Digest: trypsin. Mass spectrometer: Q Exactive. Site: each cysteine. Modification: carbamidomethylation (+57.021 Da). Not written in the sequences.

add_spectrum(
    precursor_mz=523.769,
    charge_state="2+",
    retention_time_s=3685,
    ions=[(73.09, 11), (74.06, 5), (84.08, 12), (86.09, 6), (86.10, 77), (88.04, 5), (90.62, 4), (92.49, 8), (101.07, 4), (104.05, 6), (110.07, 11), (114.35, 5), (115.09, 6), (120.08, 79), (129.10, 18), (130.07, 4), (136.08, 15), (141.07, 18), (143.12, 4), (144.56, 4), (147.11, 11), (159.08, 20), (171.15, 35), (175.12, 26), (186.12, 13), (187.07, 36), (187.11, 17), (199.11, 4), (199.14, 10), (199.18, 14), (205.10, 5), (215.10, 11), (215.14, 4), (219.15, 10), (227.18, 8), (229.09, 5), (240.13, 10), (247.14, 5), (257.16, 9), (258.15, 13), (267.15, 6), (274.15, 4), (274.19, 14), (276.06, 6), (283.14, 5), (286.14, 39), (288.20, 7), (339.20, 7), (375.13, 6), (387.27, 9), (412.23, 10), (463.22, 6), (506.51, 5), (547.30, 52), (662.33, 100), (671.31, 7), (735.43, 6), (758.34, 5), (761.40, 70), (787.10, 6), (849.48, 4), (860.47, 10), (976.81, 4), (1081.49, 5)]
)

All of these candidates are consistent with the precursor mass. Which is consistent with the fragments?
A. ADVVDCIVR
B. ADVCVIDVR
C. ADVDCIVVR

The answer is A, ADVVDCIVR.

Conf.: firm, 99%
Fragment annotation: 175.12 is y1 | 274.19 is y2 | 387.27 is y3 | 547.30 is y4 | 274.15 is y4 2+ | 662.33 is y5 | 761.40 is y6 | 860.47 is y7 | 187.07 is b2 | 286.14 is b3 | 257.16 is y2-NH3 | 159.08 is a2 | 258.15 is a3 | 171.15 is internal VV-CO | 187.11 is internal DV-CO | 199.14 is internal VV | 215.10 is internal DV | 276.06 is internal DC | 375.13 is internal VDC | 86.10 is immonium L/I | 88.04 is immonium D